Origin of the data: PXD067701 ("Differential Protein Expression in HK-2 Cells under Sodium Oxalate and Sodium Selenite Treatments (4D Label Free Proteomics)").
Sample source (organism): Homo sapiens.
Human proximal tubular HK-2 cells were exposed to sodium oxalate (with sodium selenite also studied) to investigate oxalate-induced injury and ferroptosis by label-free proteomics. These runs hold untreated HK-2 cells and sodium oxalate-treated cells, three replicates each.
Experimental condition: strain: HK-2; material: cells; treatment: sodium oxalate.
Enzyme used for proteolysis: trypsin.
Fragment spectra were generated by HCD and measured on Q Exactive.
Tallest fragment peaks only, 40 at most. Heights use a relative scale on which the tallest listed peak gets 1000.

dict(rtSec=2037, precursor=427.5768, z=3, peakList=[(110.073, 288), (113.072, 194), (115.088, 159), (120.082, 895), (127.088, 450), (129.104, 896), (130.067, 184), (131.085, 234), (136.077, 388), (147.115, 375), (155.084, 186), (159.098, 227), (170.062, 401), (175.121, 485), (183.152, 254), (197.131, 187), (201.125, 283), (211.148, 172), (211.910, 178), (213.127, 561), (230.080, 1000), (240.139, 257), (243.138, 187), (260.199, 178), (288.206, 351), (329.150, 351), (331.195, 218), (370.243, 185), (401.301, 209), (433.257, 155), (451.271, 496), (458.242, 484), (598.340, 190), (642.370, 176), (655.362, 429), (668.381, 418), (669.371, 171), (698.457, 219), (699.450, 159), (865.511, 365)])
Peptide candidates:
1. GTEKPLGFYIR (confidence 99%)
Modified residues: none
Formula: C60H93N15O16
Error: +12.6 ppm
Intensity explained: 27%
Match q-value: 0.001
Observed mass: 1279.709 Da
Peptide ends: one end was not made by the enzyme
Residues whose order the peaks leave open: G1-K4, P5-L6
Explained peaks: 120.082 = imm(F), 131.085 = a2, 136.077 = imm(Y), 175.121 = y1, 288.206 = y2, 433.257 = y7²⁺, 451.271 = y3, 598.340 = y4, 655.362 = y5